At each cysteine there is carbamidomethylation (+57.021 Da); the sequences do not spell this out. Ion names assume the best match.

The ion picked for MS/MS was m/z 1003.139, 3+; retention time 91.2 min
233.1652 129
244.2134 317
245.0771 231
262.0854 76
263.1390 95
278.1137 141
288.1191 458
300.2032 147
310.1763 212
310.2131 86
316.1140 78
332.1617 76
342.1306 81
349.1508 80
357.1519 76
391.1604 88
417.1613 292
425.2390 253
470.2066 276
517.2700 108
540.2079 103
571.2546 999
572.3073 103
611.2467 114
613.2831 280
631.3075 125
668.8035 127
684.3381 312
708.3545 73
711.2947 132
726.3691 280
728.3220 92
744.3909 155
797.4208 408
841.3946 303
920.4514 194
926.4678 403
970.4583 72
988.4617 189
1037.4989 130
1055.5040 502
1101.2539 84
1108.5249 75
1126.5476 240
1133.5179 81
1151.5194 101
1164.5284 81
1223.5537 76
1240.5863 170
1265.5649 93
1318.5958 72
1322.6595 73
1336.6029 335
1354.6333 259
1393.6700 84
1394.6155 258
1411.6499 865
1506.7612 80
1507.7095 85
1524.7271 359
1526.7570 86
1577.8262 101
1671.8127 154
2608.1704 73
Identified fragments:
310.18  y2 +YK
470.21  y3 +C
571.25  y4 +T
684.34  y5 +I
797.42  y6 +L
926.47  y7 +E
1055.50  y8 +E
1126.55  y9 +A
1240.59  y10 +N
1354.63  y11 +N
1411.65  y12 +G
1524.73  y13 +I
1671.81  y14 +F
288.12  b3 +TAD
417.16  b4 +E
613.28  b6 +PV
726.37  b7 +I
841.39  b8 +D
988.46  b9 +F
1151.52  b10 +Y
1265.56  b11 +N
1336.60  b12 +A
1037.50  y8-H2O
1108.52  y9-H2O
1223.55  y10-NH3
1394.62  y12-NH3
1507.71  y13-NH3
708.35  b7-H2O
970.46  b9-H2O
1133.52  b10-H2O
1318.60  b12-H2O
245.08  internal DE
262.09  internal TC
278.11  internal YN
310.21  internal PVI
316.11  internal ADE
342.13  internal DEP
349.15  internal YNA
357.15  internal GNNA
425.24  internal PVID
540.21  internal DFYN
572.31  internal PVIDF
Candidate: TADEPVIDFYNAFIGNNAEELITCYK - 99%
Elemental formula: C135H199N31O45S; Theoretical neutral mass: 3006.3957 Da; Intensity explained: 79%; Bonds covered: 21 of 25; From protein: PCI domain-containing protein (EHI_143550, C4M816); Location: 117-142

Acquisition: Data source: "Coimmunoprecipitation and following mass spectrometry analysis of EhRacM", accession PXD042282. This sample is of Entamoeba histolytica HM-1:IMSS origin. Sample details: strain: HM-1:IMSS; material: trophozoites; genotype: empty vector (pEhEx-HA mock); treatment: DSP crosslinking; medium: BIS medium; extract: anti-HA co-immunoprecipitation eluate. Digestion of the proteins employed trypsin. Instrument | Orbitrap Fusion Lumos.